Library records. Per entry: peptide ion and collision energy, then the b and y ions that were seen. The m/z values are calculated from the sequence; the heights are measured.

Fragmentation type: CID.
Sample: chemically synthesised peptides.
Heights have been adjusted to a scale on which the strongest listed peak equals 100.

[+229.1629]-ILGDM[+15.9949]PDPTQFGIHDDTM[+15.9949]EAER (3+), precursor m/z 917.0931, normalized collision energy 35
881.889 100 [y15 2+]
987.502 68 [b7]
628.387 32 [b4]
1119.437 24 [y9]
884.451 19 [b14 2+]
775.422 17 [b5]
872.475 15 [b6]
1061.446 15 [y18 2+]
982.378 14 [y8]
999.477 14 [b16 2+]
752.324 12 [y6]
867.351 12 [y7]
1289.543 12 [y11]
376.666 10 [y6 2+]
560.222 10 [y9 2+]
645.275 10 [y11 2+]
1436.611 7 [y12]
343.254 5 [b1]
456.338 5 [b2]
616.764 5 [y10 2+]
718.809 5 [y12 2+]
939.402 5 [y16 2+]
1147.470 5 [y20 2+]
1188.040 5 [b19 2+]
1204.012 5 [y21 2+]
1288.080 5 [b21 2+]
375.199 3 [y3]
513.360 3 [b3]
782.838 3 [y13 2+]
833.362 3 [y14 2+]
941.964 3 [b15 2+]
1050.001 3 [b17 2+]
1185.602 3 [b9]
1223.559 3 [b20 2+]
1232.521 3 [y10]
1313.661 3 [b10]
1460.729 3 [b11]
1630.835 3 [b13]
504.241 2 [y4]
651.277 2 [y5]
1517.751 2 [b12]

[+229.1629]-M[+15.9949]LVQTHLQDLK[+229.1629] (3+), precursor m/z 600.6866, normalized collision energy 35
732.445 100 [y4]
490.290 83 [b2]
534.807 58 [b7 2+]
656.350 52 [b9 2+]
845.529 49 [y5]
376.276 36 [y1]
818.464 32 [b5]
604.387 26 [y3]
712.892 26 [b10 2+]
589.358 16 [b3]
717.417 15 [b4]
955.523 9 [b6]
423.268 7 [y5 2+]
377.206 6 [b1]
982.588 3 [y6]
606.351 2 [y8 2+]
712.427 2 [y10 2+]
491.798 1 [y6 2+]
1083.636 1 [y7]

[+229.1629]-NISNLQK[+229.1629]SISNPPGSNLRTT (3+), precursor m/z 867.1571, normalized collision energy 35
829.486 100 [b11 2+]
942.500 47 [y9]
845.448 27 [y8]
672.406 24 [b8 2+]
772.464 23 [b10 2+]
1143.575 21 [y11]
628.890 19 [b7 2+]
728.948 18 [b9 2+]
1072.087 14 [y18 2+]
771.456 11 [b5]
658.372 10 [b4]
1056.543 10 [y10]
850.978 8 [y14 2+]
1128.629 8 [y19 2+]
344.213 6 [b1]
1343.805 6 [b8]
457.297 5 [b2]
471.754 5 [y9 2+]
899.515 5 [b6]
915.008 5 [y15 2+]
1256.773 5 [b7]
748.395 4 [y7]
971.550 4 [y16 2+]
1028.571 4 [y17 2+]
1112.129 4 [b17 2+]
544.329 3 [b3]
878.012 3 [b12 2+]
926.538 3 [b13 2+]
1055.586 3 [b16 2+]
1657.964 3 [b11]
490.298 2 [y4]
604.341 2 [y5]
691.373 2 [y6]
955.049 2 [b14 2+]
998.565 2 [b15 2+]
1190.179 2 [b18 2+]
423.227 1 [y8 2+]

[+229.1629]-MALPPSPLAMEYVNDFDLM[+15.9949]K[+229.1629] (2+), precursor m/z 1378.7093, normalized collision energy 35
1106.547 100 [y17 2+]
545.332 75 [b3]
432.248 27 [b2]
1107.643 12 [b9]
1930.949 11 [y14]
826.469 9 [b6]
898.491 8 [y5]
636.395 7 [y3]
1163.089 7 [y18 2+]
1858.928 7 [b15]
1127.560 6 [y7]
1649.775 6 [y11]
1720.812 6 [y12]
1036.606 5 [b8]
642.385 3 [b4]
1226.629 3 [y8]
1238.684 3 [b10]
1518.735 3 [y10]
1530.790 3 [b12]
1629.858 3 [b13]
751.422 2 [y4]
1009.494 2 [y15 2+]
1013.518 2 [y6]
1389.692 2 [y9]
965.978 1 [y14 2+]
1058.021 1 [y16 2+]
1743.901 1 [b14]

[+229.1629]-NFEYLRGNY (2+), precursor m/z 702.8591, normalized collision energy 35
612.322 100 [b8 2+]
622.331 79 [y5]
620.324 68 [b3]
526.790 57 [b6 2+]
785.394 47 [y6]
783.387 40 [b4]
896.472 36 [b5]
1061.505 27 [y8]
914.437 22 [y7]
344.213 19 [b1]
491.282 12 [b2]
555.301 11 [b7 2+]
509.247 9 [y4]
311.669 2 [y5 2+]
353.146 2 [y3]

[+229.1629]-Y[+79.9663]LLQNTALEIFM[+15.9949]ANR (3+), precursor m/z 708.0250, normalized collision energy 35
699.368 100 [b3]
654.303 89 [y5]
767.387 51 [y6]
896.429 44 [y7]
827.427 30 [b4]
586.284 27 [b2]
289.162 26 [y2]
768.896 25 [y13 2+]
507.234 24 [y4]
360.199 21 [y3]
941.469 21 [b5]
384.197 20 [y6 2+]
591.303 20 [y10 2+]
648.324 20 [y11 2+]
1009.514 19 [y8]
473.200 17 [b1]
505.260 15 [y8 2+]
540.779 11 [y9 2+]
1113.554 11 [b7]
1042.517 10 [b6]
448.718 8 [y7 2+]
1226.638 8 [b8]
825.438 6 [y14 2+]
1080.551 6 [y9]
1355.681 5 [b9]
1468.765 5 [b10]
712.354 3 [y12 2+]
327.655 2 [y5 2+]
1181.598 2 [y10]

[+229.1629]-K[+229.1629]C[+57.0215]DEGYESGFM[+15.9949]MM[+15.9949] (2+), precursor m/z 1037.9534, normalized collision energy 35
862.486 100 [b3]
955.430 94 [b12 2+]
816.392 69 [b10 2+]
889.910 62 [b11 2+]
1340.656 44 [b7]
670.831 31 [b7 2+]
991.528 31 [b4]
587.428 25 [b1]
1211.613 25 [b6]
714.347 19 [b8 2+]
735.251 19 [y6]
742.858 19 [b9 2+]
1631.778 19 [b10]
444.129 12 [y3]
1213.421 12 [y10]
1427.688 12 [b8]
1488.479 12 [y12]
747.459 6 [b2]
864.294 6 [y7]
1484.709 6 [b9]

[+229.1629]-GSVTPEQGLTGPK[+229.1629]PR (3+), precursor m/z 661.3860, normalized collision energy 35
591.861 100 [y9 2+]
574.340 96 [b4]
704.909 74 [y11 2+]
800.435 70 [b6]
884.552 45 [y6]
783.504 40 [y5]
755.433 36 [y12 2+]
473.292 30 [b3]
855.993 30 [b13 2+]
904.520 30 [b14 2+]
985.515 28 [b8]
726.482 23 [y4]
1054.657 23 [y8]
442.779 21 [y6 2+]
392.256 19 [y5 2+]
527.832 17 [y8 2+]
848.483 17 [y14 2+]
928.494 15 [b7]
1408.811 15 [y11]
374.224 13 [b2]
272.172 11 [y2]
363.745 11 [y4 2+]
804.967 11 [y13 2+]
499.321 9 [y7 2+]
656.383 6 [y10 2+]
997.636 6 [y7]
1098.599 6 [b9]
1182.716 6 [y9]
287.192 4 [b1]
629.430 4 [y3]
1199.647 4 [b10]
1256.668 2 [b11]

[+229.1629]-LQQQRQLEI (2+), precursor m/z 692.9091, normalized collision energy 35
627.362 100 [b8 2+]
562.841 26 [b7 2+]
442.269 14 [b5 2+]
1042.564 14 [y8]
471.313 11 [b2]
506.298 10 [b6 2+]
343.254 9 [b1]
599.371 9 [b3]
727.430 9 [b4]
914.505 5 [y7]
658.388 4 [y5]
786.447 4 [y6]
883.531 4 [b5]
1124.674 2 [b7]
1011.590 1 [b6]